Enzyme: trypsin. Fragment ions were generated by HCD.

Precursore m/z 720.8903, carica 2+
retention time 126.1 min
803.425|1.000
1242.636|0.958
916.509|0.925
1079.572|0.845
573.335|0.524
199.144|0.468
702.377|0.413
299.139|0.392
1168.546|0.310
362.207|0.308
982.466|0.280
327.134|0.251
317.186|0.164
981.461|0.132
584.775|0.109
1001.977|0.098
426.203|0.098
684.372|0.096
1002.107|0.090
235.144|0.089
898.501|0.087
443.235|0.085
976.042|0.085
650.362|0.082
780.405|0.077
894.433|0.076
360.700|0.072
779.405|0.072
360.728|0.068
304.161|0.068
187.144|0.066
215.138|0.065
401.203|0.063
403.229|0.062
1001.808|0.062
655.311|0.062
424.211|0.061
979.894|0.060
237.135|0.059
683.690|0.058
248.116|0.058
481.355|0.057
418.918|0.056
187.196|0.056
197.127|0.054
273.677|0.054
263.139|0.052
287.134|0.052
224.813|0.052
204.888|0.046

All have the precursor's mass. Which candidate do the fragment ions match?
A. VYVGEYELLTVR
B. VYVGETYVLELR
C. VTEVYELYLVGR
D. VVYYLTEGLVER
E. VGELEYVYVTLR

D, which is VVYYLTEGLVER.

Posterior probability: 99%
Marked peaks: y2 304.161, y3 403.229, y5 573.335, y6 702.377, y7 803.425, y8 916.509, y9 1079.572, y10 1242.636, b2 199.144, b3 362.207, y2-NH3 287.134, y6-H2O 684.372, y8-H2O 898.501, int LT-CO 187.144, int LT-H2O 197.127, int LT 215.138, int VY-CO 235.144, int VY 263.139, int YY-CO 299.139, int YY 327.134, int LTEG 401.203, int VYY 426.203